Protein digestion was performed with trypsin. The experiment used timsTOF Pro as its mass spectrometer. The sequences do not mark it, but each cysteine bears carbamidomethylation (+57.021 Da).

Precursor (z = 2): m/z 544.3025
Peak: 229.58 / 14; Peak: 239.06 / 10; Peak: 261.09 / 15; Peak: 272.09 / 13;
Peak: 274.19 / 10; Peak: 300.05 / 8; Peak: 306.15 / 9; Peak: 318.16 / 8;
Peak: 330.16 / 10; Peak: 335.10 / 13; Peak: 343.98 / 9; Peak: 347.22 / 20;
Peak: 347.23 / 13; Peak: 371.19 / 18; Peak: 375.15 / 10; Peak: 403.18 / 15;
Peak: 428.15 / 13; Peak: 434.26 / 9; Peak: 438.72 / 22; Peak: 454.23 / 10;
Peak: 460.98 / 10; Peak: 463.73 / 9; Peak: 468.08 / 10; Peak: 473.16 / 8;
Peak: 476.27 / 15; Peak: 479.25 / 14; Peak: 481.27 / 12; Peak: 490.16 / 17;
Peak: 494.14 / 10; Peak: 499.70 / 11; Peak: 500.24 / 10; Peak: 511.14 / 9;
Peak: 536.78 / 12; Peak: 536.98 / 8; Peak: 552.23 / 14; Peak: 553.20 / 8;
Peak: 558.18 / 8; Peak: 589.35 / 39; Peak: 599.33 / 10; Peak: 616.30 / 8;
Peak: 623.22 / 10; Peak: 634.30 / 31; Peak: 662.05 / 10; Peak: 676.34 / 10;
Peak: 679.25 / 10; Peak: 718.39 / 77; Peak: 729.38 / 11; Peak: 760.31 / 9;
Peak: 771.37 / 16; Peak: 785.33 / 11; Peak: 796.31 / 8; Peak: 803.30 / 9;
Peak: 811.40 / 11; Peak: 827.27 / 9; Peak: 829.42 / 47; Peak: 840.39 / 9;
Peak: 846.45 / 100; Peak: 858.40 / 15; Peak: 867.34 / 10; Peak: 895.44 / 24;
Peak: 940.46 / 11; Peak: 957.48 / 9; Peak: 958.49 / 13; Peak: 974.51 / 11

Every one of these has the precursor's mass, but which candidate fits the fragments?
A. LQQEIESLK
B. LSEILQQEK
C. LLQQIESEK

Pick A, LQQEIESLK. The matched b and y ions number 6 for A, 2 for B and 1 for C.

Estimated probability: 0.99
Matched peaks: 330.16 = int(IES), 347.23 = y3, 371.19 = int(QEI), 476.27 = y4, 589.35 = y5, 718.39 = y6, 829.42 = y7-17, 846.45 = y7, 957.48 = y8-17, 974.51 = y8